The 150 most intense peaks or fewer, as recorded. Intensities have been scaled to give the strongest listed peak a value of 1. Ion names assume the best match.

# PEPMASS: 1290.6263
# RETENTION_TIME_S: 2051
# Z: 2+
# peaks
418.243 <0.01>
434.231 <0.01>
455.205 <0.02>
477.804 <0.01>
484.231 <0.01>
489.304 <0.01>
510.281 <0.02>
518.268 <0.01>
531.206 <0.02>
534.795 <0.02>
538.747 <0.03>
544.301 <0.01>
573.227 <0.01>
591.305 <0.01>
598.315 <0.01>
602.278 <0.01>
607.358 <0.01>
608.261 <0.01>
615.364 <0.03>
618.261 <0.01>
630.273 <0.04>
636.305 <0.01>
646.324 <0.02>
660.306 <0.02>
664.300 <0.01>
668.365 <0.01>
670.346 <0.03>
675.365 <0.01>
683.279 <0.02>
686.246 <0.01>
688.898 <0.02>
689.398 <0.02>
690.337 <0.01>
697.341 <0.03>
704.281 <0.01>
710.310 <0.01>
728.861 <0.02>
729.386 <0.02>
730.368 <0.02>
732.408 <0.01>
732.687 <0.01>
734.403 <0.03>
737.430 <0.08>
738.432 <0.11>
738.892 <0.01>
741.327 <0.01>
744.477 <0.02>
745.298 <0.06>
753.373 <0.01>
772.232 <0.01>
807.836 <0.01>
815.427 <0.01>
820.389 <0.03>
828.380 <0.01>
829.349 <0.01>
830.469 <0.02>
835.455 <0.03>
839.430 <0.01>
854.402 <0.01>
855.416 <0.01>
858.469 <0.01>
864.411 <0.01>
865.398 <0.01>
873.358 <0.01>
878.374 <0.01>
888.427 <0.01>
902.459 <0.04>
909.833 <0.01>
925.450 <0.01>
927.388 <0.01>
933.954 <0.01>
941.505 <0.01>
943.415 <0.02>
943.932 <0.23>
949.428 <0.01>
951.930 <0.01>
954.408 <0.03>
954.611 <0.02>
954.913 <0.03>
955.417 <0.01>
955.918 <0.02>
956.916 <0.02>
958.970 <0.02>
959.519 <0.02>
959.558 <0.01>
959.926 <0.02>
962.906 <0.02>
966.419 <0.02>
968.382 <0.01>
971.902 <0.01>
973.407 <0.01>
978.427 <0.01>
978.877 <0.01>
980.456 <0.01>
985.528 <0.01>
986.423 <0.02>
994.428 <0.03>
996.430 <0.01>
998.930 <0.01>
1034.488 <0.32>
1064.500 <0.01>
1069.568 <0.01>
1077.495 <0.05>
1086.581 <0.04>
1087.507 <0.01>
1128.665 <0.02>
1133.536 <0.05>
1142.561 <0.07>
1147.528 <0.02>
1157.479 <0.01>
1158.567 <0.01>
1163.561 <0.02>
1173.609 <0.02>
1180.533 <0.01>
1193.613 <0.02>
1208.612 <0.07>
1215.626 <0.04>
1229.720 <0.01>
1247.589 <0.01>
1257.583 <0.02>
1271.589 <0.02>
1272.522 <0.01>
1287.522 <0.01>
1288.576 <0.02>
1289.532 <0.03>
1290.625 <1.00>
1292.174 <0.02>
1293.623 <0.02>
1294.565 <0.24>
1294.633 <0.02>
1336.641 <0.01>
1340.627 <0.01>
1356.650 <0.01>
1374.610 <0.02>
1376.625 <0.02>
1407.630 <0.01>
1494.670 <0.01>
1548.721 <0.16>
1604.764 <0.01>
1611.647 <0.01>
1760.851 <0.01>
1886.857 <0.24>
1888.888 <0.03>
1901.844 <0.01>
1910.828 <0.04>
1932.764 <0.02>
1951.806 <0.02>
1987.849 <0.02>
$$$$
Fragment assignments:
| m/z | ion |
|---|---|
| 418.243 | y4 |
| 820.389 | y9 |
| 949.428 | y10 |
| 1407.630 | y16 |
| 1494.670 | y17 |
| 815.427 | b8 |
| 985.528 | b10 |
| 1086.581 | b11 |
| 1173.609 | b12 |
| 1760.851 | b19 |
| 598.315 | b6-18 |
| 670.346 | b7-17 |
| 855.416 | b9-17 |
| 1290.625 | parent^2+ |
Best candidate: ILQSSSAQGLTSSGGGSLEGGNSSGVSR
ID confidence: 60%
Precursor neutral mass: 2579.238 Da

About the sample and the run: The sample was taken from Arabidopsis thaliana. Peptides were generated by digestion with trypsin. Mass spectrometer used: maXis.